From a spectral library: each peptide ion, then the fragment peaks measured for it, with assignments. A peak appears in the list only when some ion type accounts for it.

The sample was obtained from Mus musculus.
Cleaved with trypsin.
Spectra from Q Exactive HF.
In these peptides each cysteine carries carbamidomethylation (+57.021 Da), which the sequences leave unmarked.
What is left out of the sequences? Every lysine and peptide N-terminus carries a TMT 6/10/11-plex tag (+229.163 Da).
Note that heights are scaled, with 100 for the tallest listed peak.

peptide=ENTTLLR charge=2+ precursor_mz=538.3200
> 112.088 ... 9 Imm-R-NH3
> 158.093 ... 25 y1-NH3
> 175.119 ... 100 y1
> 216.098 ... 8 NT internal
> 230.171 ... 63 intact tag
> 271.177 ... 15 y2-NH3
> 288.203 ... 7 y2
> 331.218 ... 10 a1
> 359.213 ... 18 b1
> 473.256 ... 16 b2
> 502.336 ... 6 y4
> 546.310 ... 12 a3
> 556.295 ... 9 b3-H2O
> 574.304 ... 31 b3
> 647.358 ... 15 a4
> 657.341 ... 24 b4-H2O
> 675.353 ... 58 b4
> 717.424 ... 17 y6
> 760.441 ... 11 a5
> 770.427 ... 9 b5-H2O
> 788.436 ... 23 b5
Confidence: near certain

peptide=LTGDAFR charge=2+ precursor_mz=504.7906
> 112.087 ... 11 Imm-R-NH3
> 120.081 ... 38 Imm-F
> 158.093 ... 20 y1-NH3
> 175.119 ... 52 y1
> 230.171 ... 100 intact tag
> 274.104 ... 6 TGD internal
> 305.161 ... 7 y2-NH3
> 315.260 ... 16 a1
> 343.255 ... 24 b1
> 393.225 ... 30 y3
> 616.352 ... 52 b4
> 666.323 ... 6 y6
> 687.386 ... 12 b5
Confidence: very likely

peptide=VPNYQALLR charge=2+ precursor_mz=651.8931
> 101.072 ... 3 Imm-Q
> 136.076 ... 12 Imm-Y
> 158.093 ... 5 y1-NH3
> 175.119 ... 17 y1
> 230.171 ... 100 intact tag
> 271.177 ... 4 y2-NH3
> 301.244 ... 27 a1
> 329.239 ... 16 b1
> 375.168 ... 9 PNY internal
> 503.226 ... 6 PNYQ internal
> 540.335 ... 11 b3
> 574.263 ... 8 PNYQA internal
> 687.348 ... 3 PNYQAL internal
> 703.399 ... 5 b4
> 763.448 ... 3 y6
> 831.457 ... 4 b5
> 877.490 ... 3 y7
> 902.493 ... 4 b6
> 974.545 ... 30 y8
Confidence: near certain

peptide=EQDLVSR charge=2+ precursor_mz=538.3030
> 112.088 ... 9 Imm-R-NH3
> 158.093 ... 18 y1-NH3
> 175.119 ... 40 y1
> 185.165 ... 4 LV-CO internal
> 213.160 ... 4 LV internal
> 230.171 ... 40 intact tag
> 244.093 ... 10 QD internal
> 245.125 ... 17 y2-NH3
> 262.151 ... 10 y2
> 331.219 ... 9 a1
> 357.177 ... 8 QDL internal
> 359.214 ... 12 b1
> 361.220 ... 4 y3
> 456.294 ... 3 y4-H2O
> 474.304 ... 38 y4
> 487.272 ... 10 b2
> 529.298 ... 2 prec-H2O++
> 589.331 ... 5 y5
> 602.300 ... 100 b3
> 687.390 ... 4 a4
> 715.384 ... 28 b4
> 717.391 ... 7 y6
> 786.456 ... 2 a5
> 814.449 ... 8 b5
Confidence: near certain

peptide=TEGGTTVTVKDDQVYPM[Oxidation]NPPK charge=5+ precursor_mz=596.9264
> 136.076 ... 45 Imm-Y
> 230.171 ... 84 intact tag
> 245.096 ... 32 PM[Oxidation] internal
> 263.139 ... 14 VY internal
> 285.695 ... 26 y3++
> 331.218 ... 16 b1
> 359.140 ... 23 PM[Oxidation]N internal
> 376.276 ... 75 y1
> 460.260 ... 19 b2
> 473.329 ... 100 y2
> 517.282 ... 18 b3
> 570.382 ... 86 y3
> 574.304 ... 37 b4
> 588.319 ... 14 KDD internal
> 647.357 ... 16 a5
> 657.343 ... 23 b5-H2O
> 675.354 ... 28 b5
> 684.428 ... 21 y4
> 716.379 ... 19 KDDQ internal
> 758.391 ... 38 b6-H2O
> 776.400 ... 31 b6
> 831.952 ... 14 b12++
Confidence: near certain